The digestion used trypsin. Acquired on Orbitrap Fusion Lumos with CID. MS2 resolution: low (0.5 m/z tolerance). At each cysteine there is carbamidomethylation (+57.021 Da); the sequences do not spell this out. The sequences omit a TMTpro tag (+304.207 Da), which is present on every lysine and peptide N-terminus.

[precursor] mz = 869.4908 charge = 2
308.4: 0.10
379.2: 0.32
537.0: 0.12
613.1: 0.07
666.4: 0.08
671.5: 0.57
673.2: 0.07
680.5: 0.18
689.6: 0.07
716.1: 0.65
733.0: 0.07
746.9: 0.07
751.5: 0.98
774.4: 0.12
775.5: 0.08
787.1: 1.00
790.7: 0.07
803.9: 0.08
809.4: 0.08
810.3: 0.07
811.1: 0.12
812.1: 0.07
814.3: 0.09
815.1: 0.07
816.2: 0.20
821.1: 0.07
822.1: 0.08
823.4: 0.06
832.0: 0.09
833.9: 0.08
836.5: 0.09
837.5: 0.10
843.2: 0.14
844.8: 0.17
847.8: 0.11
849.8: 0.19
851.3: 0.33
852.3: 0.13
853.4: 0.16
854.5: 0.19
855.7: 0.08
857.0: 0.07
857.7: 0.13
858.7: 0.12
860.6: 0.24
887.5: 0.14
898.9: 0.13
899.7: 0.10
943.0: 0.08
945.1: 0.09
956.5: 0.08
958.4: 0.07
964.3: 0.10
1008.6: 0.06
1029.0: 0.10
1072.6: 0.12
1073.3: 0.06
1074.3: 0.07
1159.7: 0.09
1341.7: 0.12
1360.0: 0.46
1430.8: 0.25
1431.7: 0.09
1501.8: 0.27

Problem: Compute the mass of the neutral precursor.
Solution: Using (m/z − 1.00728) × 2, the mass is 1736.967 Da.

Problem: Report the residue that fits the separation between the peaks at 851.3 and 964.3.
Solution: Spacing 113.0 -> leucine or isoleucine (L/I), residue mass 113.1.

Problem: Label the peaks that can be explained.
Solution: y4 at 379.2 | y7 at 666.4 | y9 at 851.3 | y10 at 964.3 | b5 at 774.4 | b6 at 887.5 | b8 at 1072.6 | b9 at 1159.7 | b11 at 1360.0 | b12 at 1430.8 | b13 at 1501.8 | b11-H2O at 1341.7 | p-H2O++ at 860.6 | y9 M+1 at 852.3 | b12 M+1 at 1431.7

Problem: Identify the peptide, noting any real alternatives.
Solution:
#1 VLGSILNASTVAAAM[Oxidation], probability 99%

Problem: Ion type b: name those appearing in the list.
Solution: b5, b6, b8, b9, b11, b12 and b13.

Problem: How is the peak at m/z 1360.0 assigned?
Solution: Ion b11 is the peak at m/z 1360.0: the first 11 residues (VLGSILNASTV), charge 1+.

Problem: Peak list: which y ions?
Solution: y4, y7, y9 and y10.